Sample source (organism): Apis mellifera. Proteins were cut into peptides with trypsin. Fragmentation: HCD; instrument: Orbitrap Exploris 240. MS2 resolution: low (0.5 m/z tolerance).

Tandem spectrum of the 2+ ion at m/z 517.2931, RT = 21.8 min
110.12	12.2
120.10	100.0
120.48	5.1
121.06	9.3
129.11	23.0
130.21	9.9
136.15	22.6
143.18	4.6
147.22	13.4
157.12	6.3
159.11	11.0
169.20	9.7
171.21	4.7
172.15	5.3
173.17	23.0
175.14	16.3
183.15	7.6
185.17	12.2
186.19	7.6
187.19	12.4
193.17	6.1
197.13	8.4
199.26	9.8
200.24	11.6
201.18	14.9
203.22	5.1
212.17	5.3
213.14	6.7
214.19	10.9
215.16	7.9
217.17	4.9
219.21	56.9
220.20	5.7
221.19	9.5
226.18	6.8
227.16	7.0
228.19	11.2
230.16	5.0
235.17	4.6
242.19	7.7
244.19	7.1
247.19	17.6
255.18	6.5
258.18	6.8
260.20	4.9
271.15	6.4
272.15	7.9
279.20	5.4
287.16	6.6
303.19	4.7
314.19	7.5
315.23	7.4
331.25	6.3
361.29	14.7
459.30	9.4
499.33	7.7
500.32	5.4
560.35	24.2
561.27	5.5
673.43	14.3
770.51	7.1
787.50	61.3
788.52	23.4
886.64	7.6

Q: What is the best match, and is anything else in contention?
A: FVNLTQGVR (confident)

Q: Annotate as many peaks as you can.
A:
y1-H2O: 157.12
y1: 175.14
a2: 219.21
b2: 247.19
y3-NH3: 314.19
y3: 331.25
b3: 361.29
y4: 459.30
y5: 560.35
y5 M+1: 561.27
y6: 673.43
y7-NH3: 770.51
y7: 787.50
y7 M+1: 788.52
y8: 886.64